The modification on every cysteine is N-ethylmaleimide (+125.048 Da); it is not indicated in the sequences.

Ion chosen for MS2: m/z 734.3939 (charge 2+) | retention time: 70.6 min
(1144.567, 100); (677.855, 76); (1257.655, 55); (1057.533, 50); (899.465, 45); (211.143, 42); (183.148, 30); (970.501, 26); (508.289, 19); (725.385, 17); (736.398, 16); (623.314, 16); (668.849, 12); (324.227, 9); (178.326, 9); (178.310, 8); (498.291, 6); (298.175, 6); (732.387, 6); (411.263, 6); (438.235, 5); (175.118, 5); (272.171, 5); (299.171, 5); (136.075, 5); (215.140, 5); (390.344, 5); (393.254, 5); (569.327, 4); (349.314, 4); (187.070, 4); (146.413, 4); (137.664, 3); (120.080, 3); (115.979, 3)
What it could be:
1) LPLSSAYIDGIYR, secure, 99%
Formula: C68H106N16O20
Calculated monoisotopic mass: 1466.7769 Da
Mass error: -2.5 ppm
Intensity explained: 90%
Bond coverage: 10 of 12
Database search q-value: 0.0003
Measured neutral mass: 1466.773 Da
What each peak is:
(1144.567, 100) (y10); (677.855, 76) (y12^2+); (1257.655, 55) (y11); (1057.533, 50) (y9); (899.465, 45) (y7); (211.143, 42) (b2); (183.148, 30) (a2); (970.501, 26) (y8); (508.289, 19) (y4); (725.385, 17) (p-18^2+); (736.398, 16) (y6); (623.314, 16) (y5); (668.849, 12) (y12-18^2+); (324.227, 9) (b3); (178.326, 9) (none); (178.310, 8) (none); (498.291, 6) (b5); (298.175, 6) (internal-PLS); (732.387, 6) (b7); (411.263, 6) (b4); (438.235, 5) (none); (175.118, 5) (y1); (272.171, 5) (none); (299.171, 5) (none); (136.075, 5) (immonium Y); (215.140, 5) (none); (390.344, 5) (none); (393.254, 5) (b4-18); (569.327, 4) (b6); (349.314, 4) (none); (187.070, 4) (none); (146.413, 4) (none); (137.664, 3) (none); (120.080, 3) (none); (115.979, 3) (none)

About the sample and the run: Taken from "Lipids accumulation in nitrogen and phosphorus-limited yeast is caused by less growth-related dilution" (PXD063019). Species in the dataset: Yarrowia lipolytica and Rhodotorula toruloides. Protease for the digest: trypsin. MS2 fragmentation method: HCD.